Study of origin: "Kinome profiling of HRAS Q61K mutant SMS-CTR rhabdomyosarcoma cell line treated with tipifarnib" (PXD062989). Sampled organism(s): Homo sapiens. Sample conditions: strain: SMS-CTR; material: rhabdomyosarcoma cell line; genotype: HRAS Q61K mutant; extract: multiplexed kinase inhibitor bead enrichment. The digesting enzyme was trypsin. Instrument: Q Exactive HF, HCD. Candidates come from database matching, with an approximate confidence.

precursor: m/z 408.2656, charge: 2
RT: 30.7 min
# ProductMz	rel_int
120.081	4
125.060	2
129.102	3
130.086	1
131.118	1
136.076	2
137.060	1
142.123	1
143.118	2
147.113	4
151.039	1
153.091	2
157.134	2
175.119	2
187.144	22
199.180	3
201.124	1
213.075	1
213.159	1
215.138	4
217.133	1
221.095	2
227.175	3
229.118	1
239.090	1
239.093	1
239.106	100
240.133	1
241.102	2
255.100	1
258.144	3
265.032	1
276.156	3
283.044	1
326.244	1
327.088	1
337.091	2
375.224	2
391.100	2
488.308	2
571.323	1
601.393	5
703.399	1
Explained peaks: 129.102 -> y1-H2O, 130.086 -> y1-NH3, 147.113 -> y1, 187.144 -> a2, 215.138 -> b2, 258.144 -> y2-H2O, 276.156 -> y2, 326.244 -> internal LIV, 375.224 -> y3, 488.308 -> y4, 601.393 -> y5
First choice: TILIVEK
Confidence in the match: 85%
Competing matches: other (15%)
Formula: C38H70N8O11
Monoisotopic mass: 814.5164 Da
Error: +0.3 ppm
Explained intensity: 25%
Backbone bonds with an ion: 5 of 6
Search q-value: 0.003
Measured neutral mass: 814.517 Da
Cleavage: one end was not made by the enzyme
Residues whose order the peaks leave open: T1-I2